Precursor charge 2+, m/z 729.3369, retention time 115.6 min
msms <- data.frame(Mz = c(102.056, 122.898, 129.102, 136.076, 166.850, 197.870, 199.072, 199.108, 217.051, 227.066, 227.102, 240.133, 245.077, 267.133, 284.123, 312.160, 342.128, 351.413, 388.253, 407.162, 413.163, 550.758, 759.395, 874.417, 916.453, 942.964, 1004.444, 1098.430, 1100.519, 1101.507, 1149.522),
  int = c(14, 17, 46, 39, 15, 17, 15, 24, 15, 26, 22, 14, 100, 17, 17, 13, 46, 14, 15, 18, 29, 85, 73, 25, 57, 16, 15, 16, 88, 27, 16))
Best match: EDIPEDPTGELDK
Confidence in the match: 0.90
Modifications: none; Molecular formula: C61H96N14O27; Monoisotopic mass: 1456.6569 Da; Precursor error: +1.6 ppm; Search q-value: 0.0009; Precursor neutral mass: 1456.659 Da
Explained peaks: a(1) = 102.056 | y(1)-H2O = 129.102 | internal-PT = 199.108 | b(2)-H2O = 227.066 | internal-PE = 227.102 | b(2) = 245.077 | internal-PED = 342.128 | y(10)++ = 550.758 | y(7) = 759.395 | y(8) = 874.417 | y(10) = 1100.519

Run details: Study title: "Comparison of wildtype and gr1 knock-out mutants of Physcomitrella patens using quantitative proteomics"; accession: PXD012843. Organism of origin: Physcomitrium patens. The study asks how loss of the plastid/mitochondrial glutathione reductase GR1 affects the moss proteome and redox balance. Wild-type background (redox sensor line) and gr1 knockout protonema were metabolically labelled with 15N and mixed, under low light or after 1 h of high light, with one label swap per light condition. The sample: material: protonema; treatment: high light; time: 1 h; mixed genotypes: wild type background (plastid roGFP2 sensor line) and gr1 knockout. The sample was digested using trypsin. The instrument in this experiment was Q Exactive; ions were fragmented by HCD.